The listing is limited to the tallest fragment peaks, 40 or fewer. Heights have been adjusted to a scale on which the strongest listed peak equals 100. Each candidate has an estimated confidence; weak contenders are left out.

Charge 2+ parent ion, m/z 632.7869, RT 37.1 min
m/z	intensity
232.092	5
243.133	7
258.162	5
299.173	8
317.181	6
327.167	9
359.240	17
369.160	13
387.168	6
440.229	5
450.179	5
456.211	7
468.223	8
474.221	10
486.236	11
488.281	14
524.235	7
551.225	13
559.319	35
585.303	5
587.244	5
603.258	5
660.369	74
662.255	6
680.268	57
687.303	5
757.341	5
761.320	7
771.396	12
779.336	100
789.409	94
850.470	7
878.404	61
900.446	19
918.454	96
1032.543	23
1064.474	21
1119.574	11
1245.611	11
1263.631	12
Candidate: EAWVVETC(cam)DR
Reliability: confident, 99%
Competing matches: none
Modified residues: carbamidomethylation on C8
Chemical formula: C53H81N15O19S
Monoisotopic mass: 1263.5554 Da
Mass error: +3.1 ppm
Intensity explained: 36%
Bonds covered: 5 of 9
Observed mass: 1263.559 Da
Order taken from the database: E1-W3, C8-R10
Matched peaks:
mz,ion
779.336,y6
878.404,y7
680.268,y5
369.160,b3-H2O
551.225,y4
486.236,b4
468.223,b4-H2O
524.235,y8-NH3++
761.320,y6-H2O
662.255,y5-H2O
387.168,b3
585.303,b5
450.179,y3
Probable second peptide in the scan: SGSLEETAEAIR [z=2] - b3 232.092, y3 359.240, b5 474.221, y4 488.281, y5 559.319, y6 660.369, y7 789.409, y8 918.454

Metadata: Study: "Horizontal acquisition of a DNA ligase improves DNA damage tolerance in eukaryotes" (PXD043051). The analysed material came from Adineta vaga. Recorded for this sample: material: whole animal soluble protein extract. The proteins were cleaved with trypsin. The spectra were recorded on timsTOF Pro.